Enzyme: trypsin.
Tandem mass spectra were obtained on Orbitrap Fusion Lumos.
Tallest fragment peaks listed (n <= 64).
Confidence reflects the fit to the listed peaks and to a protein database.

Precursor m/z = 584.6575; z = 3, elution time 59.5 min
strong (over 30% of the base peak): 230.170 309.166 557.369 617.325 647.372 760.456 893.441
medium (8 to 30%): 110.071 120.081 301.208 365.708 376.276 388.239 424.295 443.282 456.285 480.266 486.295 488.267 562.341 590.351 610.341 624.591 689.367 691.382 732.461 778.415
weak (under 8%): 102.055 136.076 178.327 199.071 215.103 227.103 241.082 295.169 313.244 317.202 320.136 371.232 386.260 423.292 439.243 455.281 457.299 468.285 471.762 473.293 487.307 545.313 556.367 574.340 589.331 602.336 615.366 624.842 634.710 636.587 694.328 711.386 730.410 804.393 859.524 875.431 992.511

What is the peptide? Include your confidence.
(tmt)-GVGFGLVDSEK(tmt)DA (99%)

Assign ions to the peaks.
102.055 imm. E, 120.081 imm. F, 230.170 whole tag, 386.260 b2, 443.282 b3, 545.313 y3-NH3, 562.341 y3, 574.340 SEK(tmt) internal, 590.351 b4, 602.336 EK(tmt)D internal, 647.372 b5, 689.367 DSEK(tmt) internal, 691.382 y4, 732.461 a6, 760.456 b6, 778.415 y5, 859.524 b7, 875.431 y6-H2O, 893.441 y6, 992.511 y7